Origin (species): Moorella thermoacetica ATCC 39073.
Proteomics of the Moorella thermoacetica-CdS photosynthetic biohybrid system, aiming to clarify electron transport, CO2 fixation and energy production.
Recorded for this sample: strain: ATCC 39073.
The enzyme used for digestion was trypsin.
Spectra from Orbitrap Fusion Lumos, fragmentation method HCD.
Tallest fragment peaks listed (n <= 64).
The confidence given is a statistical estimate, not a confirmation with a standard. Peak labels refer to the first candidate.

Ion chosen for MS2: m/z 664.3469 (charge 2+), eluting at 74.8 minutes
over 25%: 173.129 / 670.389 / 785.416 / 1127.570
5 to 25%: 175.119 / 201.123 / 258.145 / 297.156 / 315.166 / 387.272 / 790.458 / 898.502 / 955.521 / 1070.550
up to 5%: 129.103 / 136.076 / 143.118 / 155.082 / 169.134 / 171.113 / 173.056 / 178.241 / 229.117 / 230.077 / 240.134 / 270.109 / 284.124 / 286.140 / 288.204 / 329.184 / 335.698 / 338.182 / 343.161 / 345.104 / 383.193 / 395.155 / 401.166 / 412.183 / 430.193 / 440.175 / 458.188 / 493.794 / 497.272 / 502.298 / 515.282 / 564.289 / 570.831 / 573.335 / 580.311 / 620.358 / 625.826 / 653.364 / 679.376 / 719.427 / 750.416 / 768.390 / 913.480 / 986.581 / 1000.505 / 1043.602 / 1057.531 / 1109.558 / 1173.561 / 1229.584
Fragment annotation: 175.119 (y1 +R), 288.204 (y2 +I), 387.272 (y3 +V), 502.298 (y4 +D), 573.335 (y5 +A), 670.389 (y6 +P), 335.698 (y6(2+)), 785.416 (y7 +D), 898.502 (y8 +I), 955.521 (y9 +G), 1070.550 (y10 +N(deam)), 1127.570 (y11 +G), 564.289 (y11(2+)), 201.123 (b2 +SL), 258.145 (b3 +G), 430.193 (b5 +N(deam)G), 653.364 (y6-NH3), 768.390 (y7-NH3), 1109.558 (y11-H2O), 240.134 (b3-H2O), 412.183 (b5-H2O), 173.129 (a2), 143.118 (int LG-CO), 171.113 (int LG), 173.056 (int GN(deam)), 229.117 (int ID), 230.077 (int GN(deam)G), 284.124 (int DPA), 286.140 (int LGN(deam)), 343.161 (int LGN(deam)G), 383.193 (int GIDP), 401.166 (int N(deam)GID)
Candidates, best first:
#1 SLGN(deam)GIDPADVIR	confident, 99%
Molecular formula: C56H94N16O21
Monoisotopic mass: 1326.6779 Da
Bonds covered: 11 of 12
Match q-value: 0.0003
Measured neutral mass: 1326.679 Da